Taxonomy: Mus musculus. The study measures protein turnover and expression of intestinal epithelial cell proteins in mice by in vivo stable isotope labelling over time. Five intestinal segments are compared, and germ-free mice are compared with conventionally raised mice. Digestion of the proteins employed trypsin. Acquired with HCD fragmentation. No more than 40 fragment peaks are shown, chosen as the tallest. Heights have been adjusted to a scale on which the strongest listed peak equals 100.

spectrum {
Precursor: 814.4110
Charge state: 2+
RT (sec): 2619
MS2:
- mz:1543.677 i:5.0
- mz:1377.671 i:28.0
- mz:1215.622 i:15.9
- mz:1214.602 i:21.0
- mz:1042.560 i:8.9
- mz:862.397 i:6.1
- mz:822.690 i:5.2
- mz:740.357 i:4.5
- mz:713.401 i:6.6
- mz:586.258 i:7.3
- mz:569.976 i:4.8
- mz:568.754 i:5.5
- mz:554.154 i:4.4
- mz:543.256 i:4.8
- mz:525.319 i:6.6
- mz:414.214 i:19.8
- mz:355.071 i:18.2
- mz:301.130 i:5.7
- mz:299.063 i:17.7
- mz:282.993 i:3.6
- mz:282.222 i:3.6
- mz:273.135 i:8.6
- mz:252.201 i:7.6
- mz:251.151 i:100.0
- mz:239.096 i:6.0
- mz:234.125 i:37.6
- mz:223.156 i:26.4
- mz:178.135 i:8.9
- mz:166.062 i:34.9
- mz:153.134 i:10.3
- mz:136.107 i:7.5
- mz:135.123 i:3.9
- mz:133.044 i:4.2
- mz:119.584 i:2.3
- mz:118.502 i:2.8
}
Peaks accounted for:
y1: 153.13
y2: 252.20
y4: 525.32
y6: 713.40
y9: 1042.56
y11: 1214.60
y12: 1377.67
b2: 251.15
b3: 414.21
b5: 586.26
y1-18: 135.12
y1-17: 136.11
b10-18^2+: 543.26
a2: 223.16
HY-28 internal: 273.14
HY internal: 301.13
C(cam) immonium: 133.04
Peptide call: LHYGDLTDSTC[Carbamidomethyl]LVK[Label:13C(6)]
Confidence: 99%
Modifications: carbamidomethylation on C11 and a heavy SILAC label on K14; Precursor mass error: +3.4 ppm; Matched intensity: 60%; Bonds covered: 7 of 13; Organism: Mus musculus; Order taken from the database: L1-H2, G4-D5, L6-D8, S9-T10, C11-L12